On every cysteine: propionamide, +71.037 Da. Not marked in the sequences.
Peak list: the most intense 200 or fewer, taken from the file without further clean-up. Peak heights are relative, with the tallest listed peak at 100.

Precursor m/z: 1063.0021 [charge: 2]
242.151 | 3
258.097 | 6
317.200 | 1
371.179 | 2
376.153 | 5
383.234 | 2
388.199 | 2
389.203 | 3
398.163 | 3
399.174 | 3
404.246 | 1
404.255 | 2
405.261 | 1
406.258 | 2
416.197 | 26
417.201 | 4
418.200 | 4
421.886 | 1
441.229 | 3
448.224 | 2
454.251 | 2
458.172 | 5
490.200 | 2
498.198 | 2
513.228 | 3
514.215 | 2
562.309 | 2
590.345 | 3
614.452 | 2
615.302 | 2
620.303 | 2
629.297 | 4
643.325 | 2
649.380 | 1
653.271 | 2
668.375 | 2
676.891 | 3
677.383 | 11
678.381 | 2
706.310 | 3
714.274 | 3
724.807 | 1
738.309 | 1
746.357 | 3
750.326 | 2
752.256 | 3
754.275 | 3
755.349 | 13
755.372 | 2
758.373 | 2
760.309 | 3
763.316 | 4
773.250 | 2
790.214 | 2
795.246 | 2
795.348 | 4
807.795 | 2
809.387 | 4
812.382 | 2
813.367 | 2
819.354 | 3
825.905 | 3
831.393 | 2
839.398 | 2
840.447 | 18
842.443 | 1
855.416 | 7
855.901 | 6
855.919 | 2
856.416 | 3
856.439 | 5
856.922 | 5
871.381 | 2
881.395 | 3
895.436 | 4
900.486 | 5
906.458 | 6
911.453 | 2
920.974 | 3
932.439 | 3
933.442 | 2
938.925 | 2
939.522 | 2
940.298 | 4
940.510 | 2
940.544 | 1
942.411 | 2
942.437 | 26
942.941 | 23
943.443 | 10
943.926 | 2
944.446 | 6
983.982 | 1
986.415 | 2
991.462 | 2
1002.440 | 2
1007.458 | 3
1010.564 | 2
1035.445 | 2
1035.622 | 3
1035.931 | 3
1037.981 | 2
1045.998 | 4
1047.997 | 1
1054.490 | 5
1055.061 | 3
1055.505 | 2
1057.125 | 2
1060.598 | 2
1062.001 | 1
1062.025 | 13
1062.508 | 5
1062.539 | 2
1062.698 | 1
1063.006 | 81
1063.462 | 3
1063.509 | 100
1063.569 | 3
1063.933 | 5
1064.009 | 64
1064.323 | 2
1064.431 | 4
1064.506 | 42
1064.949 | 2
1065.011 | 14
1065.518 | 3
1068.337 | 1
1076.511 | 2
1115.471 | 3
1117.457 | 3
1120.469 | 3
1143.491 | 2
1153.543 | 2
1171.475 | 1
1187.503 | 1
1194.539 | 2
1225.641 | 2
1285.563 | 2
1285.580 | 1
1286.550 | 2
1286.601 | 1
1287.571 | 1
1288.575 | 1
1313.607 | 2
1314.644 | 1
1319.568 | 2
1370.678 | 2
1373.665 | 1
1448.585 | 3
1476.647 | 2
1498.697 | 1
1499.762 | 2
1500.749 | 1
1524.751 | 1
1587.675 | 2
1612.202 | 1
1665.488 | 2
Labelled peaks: 404.255 is y4 | 590.345 is y6 +SV | 677.383 is y7 +S | 840.447 is y8 +Y | 939.522 is y9 +V | 1010.564 is y10 +A | 1370.678 is y13 +GCE | 1498.697 is y14 +Q | 855.416 is y16^2+ +PN | 942.437 is y17^2+ +C | 242.151 is b2 +IQ | 416.197 is b3 +C | 755.349 is b6 +PNQ | 812.382 is b7 +G | 986.415 is b8 +C | 1115.471 is b9 +E | 1285.563 is b11 +AV | 399.174 is b3-17 | 795.348 is b7-17 | 388.199 is a3 | 1054.490 is parent-17^2+ | 1063.006 is parent^2+ | 405.261 is y4 iso1 | 417.201 is b3 iso1 | 678.381 is y7 iso1 | 855.919 is y16^2+ iso1 | 856.416 is y16^2+ iso2 | 856.922 is y16^2+ iso3 | 942.941 is y17^2+ iso1 | 943.443 is y17^2+ iso2 | 1063.509 is parent^2+ iso1 | 1064.009 is parent^2+ iso2 | 1064.506 is parent^2+ iso3
Interpretation: IQCPNQGCEAVYSSVSGLK, 0.99
Modified residues: only the fixed ones; Molecular formula: C89H145N25O31S2; Calculated monoisotopic mass: 2123.9980 Da; Precursor error: -3.9 ppm; Matched intensity: 60%; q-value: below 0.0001; Source protein: Zinc finger protein 512 (ZNF512, Q96ME7); Species: Homo sapiens; Precursor neutral mass: 2123.990 Da

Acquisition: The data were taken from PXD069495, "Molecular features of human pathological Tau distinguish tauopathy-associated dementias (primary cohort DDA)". Organism(s): Homo sapiens. Recorded for this sample: material: cerebral cortex; clinical group: Alzheimer disease; extract: sarkosyl-insoluble fraction. Digestion: trypsin. MS instrument: timsTOF Pro.